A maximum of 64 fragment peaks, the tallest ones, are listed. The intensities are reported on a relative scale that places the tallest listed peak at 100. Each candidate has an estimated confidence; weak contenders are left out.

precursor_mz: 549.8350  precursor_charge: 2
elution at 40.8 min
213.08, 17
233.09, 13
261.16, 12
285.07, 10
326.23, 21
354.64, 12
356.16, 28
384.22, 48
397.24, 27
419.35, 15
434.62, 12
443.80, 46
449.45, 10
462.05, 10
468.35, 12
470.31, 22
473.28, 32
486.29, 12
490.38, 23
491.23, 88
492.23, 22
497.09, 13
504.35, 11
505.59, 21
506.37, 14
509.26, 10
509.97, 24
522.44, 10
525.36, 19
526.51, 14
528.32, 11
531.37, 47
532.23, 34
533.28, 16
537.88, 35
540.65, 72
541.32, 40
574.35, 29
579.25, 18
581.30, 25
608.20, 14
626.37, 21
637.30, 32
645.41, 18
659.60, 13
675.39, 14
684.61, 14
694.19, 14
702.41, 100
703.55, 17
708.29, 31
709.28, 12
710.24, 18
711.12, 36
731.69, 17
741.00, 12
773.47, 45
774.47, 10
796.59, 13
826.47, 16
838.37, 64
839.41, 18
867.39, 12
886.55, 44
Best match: VLLAGATGLAGR 0.99
PTMs: none; Molecular formula: C48H87N15O14; Share of listed intensity explained: 34%; Backbone bonds with an ion: 7 of 11; Measured neutral mass: 1097.655 Da
Fragment matches: 473.28 = y5 | 574.35 = y6 | 645.41 = y7 | 702.41 = y8 | 773.47 = y9 | 886.55 = y10 | 443.80 = y10²⁺ | 213.08 = b2 | 326.23 = b3 | 397.24 = b4 | 525.36 = b6 | 626.37 = b7 | 796.59 = b9 | 540.65 = prec-H2O²⁺ | 703.55 = y8 M+1 | 774.47 = y9 M+1

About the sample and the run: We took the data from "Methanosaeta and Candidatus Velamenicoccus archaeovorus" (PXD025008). Differential ultracentrifugation (10 000 S and 100 S), protein extraction, SDS-PAGE with 10 slices per lane, in-gel trypsin digestion, C18 ZipTip cleanup, Easy-nLC II nano-HPLC with LTQ Orbitrap Velos MS/MS. The sample: run type: fraction series; organism: Methanosaeta and Candidatus Velamenicoccus archaeovorus (enrichment culture); material: cells; medium: methanogenic medium with limonene as carbon source; extract: 10 000 S pellet (10kS cells); fraction: gel slice 01. The proteins were cleaved with trypsin. The measurements used LTQ Orbitrap Velos as the mass spectrometer and CID for fragmentation. Fragments were measured at unit resolution, so match them within 0.5 m/z.